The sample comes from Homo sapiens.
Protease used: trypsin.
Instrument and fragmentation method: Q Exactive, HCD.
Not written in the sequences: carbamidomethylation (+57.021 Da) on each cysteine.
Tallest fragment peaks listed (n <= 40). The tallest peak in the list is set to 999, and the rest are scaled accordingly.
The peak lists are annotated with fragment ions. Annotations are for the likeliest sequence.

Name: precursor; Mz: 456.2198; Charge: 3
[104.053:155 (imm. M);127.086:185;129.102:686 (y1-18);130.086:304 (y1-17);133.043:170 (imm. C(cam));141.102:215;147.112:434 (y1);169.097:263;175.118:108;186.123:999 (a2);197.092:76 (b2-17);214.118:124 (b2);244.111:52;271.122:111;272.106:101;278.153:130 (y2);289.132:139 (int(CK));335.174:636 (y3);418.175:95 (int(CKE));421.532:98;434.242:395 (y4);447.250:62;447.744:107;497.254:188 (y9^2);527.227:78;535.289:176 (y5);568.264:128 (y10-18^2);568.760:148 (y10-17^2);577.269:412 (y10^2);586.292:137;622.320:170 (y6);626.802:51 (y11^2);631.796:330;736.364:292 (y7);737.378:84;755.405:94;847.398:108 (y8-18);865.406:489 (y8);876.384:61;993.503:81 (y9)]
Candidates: {"NVCKENSTVGMK": "near certain, 99%"}
PTMs: only the fixed ones | Molecular formula: C54H95N17O20S2 | Intensity explained: 76% | Backbone bonds with an ion: 11 of 11 | Protein match: Inactive ADP-ribosyltransferase ARH2 (ADPRHL1, Q8NDY3) | Protein positions: 21-32 | Protein's organism: Homo sapiens | Neutral mass: 1365.638 Da | Residues whose order the peaks leave open: none